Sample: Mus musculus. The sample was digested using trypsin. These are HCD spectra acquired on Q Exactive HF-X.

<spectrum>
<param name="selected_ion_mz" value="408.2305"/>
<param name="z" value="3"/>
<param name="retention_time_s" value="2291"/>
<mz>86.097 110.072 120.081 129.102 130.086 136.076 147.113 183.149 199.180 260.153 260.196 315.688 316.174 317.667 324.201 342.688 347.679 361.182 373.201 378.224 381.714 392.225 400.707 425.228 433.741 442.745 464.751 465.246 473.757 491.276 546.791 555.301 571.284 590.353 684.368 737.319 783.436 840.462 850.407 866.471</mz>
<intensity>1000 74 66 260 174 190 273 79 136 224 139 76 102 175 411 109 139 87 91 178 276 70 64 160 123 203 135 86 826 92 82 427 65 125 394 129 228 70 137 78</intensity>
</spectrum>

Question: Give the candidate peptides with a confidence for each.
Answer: ISRDSYQLLK - 99%

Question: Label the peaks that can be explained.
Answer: 86.097 is imm L/I | 129.102 is y1-H2O | 130.086 is y1-NH3 | 136.076 is imm Y | 147.113 is y1 | 260.196 is y2 | 546.791 is y9-NH3²⁺ | 555.301 is y9²⁺ | 850.407 is b7 | 866.471 is y7

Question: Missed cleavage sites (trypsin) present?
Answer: 1 left uncut: after R3.

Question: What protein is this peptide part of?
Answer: Transcription initiation factor TFIID subunit 5 (Taf5, F8VPY2), residues 310 to 319.